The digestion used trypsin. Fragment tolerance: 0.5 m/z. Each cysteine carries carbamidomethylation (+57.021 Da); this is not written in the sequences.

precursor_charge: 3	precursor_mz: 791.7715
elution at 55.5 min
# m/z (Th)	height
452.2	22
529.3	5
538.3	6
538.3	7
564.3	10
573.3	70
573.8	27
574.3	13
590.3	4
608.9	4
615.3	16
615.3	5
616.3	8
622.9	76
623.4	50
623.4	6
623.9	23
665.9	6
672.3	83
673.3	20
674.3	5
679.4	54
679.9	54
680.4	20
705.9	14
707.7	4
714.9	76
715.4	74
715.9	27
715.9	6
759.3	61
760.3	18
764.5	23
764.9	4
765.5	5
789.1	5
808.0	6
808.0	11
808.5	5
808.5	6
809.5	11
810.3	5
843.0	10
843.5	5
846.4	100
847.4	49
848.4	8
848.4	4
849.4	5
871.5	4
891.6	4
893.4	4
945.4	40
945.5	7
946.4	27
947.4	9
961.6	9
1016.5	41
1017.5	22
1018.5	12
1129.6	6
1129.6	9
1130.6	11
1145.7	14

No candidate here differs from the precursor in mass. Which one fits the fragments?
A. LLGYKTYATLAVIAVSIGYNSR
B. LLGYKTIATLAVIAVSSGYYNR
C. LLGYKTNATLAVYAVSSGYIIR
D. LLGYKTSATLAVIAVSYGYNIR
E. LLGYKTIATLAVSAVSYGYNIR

Option: B; peptide: LLGYKTIATLAVIAVSSGYYNR. Matched b and y ions: 4 for A, 21 for B, 7 for C, 2 for D and 10 for E.

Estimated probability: 0.99
Explained peaks: 452.2 [y3]; 564.3 [b11-H2O++]; 573.3 [b11++]; 615.3 [y4]; 622.9 [b12++]; 672.3 [y5]; 673.3 [y5 13C]; 679.9 [b13++]; 705.9 [b14-H2O++]; 714.9 [b14++]; 759.3 [y6]; 760.3 [y6 13C]; 764.5 [b15++]; 808.0 [b16++]; 843.0 [b17-NH3++ or b17-H2O++]; 843.5 [b8-NH3]; 846.4 [y7]; 847.4 [y7 13C]; 945.4 [y8]; 961.6 [b9 or b19++]; 1016.5 [y9]; 1017.5 [y9 13C]; 1129.6 [y10]; 1130.6 [y21++]; 1145.7 [b11]